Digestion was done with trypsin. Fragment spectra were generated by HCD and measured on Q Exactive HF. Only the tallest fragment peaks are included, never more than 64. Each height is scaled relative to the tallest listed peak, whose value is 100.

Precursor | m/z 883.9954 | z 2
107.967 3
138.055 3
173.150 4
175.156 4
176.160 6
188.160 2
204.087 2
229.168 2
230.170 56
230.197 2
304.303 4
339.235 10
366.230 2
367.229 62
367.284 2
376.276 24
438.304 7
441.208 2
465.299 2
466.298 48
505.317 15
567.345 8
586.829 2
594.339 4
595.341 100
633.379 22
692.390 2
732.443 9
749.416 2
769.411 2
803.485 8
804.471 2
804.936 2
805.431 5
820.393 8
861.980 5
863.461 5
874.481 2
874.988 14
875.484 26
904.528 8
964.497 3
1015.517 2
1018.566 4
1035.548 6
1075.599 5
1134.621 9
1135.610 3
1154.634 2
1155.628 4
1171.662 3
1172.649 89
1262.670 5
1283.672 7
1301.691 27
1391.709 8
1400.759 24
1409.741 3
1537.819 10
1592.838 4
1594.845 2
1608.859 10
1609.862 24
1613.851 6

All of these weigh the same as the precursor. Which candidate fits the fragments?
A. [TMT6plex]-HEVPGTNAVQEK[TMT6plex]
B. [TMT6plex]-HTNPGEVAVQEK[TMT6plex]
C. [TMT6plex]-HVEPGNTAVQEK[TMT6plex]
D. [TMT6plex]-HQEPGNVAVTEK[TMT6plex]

Candidate C. b and y ion matches: 19 for A, 12 for B, 23 for C and 6 for D.

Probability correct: 0.99
Fragment ions: y1 (376.28); y2 (505.32); y3 (633.38); y4 (732.44); y5 (803.49); y6 (904.53); y7 (1018.57); y8 (1075.60); y9 (1172.65); y9++ (586.83); y10 (1301.69); y11 (1400.76); b1 (367.23); b2 (466.30); b3 (595.34); b4 (692.39); b5 (749.42); b6 (863.46); b7 (964.50); b8 (1035.55); b9 (1134.62); b10 (1262.67); b11 (1391.71); y9-H2O (1154.63); y9-NH3 (1155.63); y10-H2O (1283.67); a1 (339.24); a2 (438.30); a3 (567.35); precursor-H2O++ (874.99); precursor-NH3++ (875.48); PGNTA internal (441.21); tag ion (230.17)